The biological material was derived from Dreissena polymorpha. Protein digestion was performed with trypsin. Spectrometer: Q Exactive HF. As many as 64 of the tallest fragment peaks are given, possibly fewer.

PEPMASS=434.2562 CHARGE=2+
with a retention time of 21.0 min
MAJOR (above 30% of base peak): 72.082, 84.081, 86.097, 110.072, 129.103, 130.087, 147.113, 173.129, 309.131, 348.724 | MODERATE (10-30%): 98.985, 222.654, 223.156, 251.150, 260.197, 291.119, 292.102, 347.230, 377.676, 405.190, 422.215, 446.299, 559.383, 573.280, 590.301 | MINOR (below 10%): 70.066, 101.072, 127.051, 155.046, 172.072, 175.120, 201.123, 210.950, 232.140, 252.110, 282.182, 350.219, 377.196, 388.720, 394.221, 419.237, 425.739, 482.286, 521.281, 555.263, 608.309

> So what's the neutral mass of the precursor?
It comes to 866.498 Da, via (m/z − 1.00728) × 2.

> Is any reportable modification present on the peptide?
The answer is no.

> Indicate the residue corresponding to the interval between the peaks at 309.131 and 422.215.
The peaks are 113.084 apart, matching leucine or isoleucine (L/I) with residue mass 113.084.

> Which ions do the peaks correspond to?
147.113 y1 +K; 260.197 y2 +I; 347.230 y3 +S; 446.299 y4 +V; 559.383 y5 +I; 348.724 y6^2 +H; 172.072 b2 +GN; 309.131 b3 +H; 422.215 b4 +I; 521.281 b5 +V; 129.103 y1-H2O; 130.087 y1-NH3; 155.046 b2-NH3; 291.119 b3-H2O; 292.102 b3-NH3; 405.190 b4-NH3; 590.301 b6-H2O; 394.221 a4; 425.739 prec-NH3^2; 173.129 int. SI-CO; 201.123 int. SI; 223.156 int. HI-CO; 251.150 int. HI; 252.110 int. NH; 350.219 int. HIV; 72.082 imm. V; 84.081 imm. K-NH3; 86.097 imm. L/I; 110.072 imm. H

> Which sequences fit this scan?
GNHIVSIK, near certain

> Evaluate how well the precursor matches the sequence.
Theoretical m/z = 434.2560, thus error = +0.5 ppm.

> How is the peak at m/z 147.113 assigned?
m/z 147.113 is assigned as y1, that is, the last residue (K), charge 1+.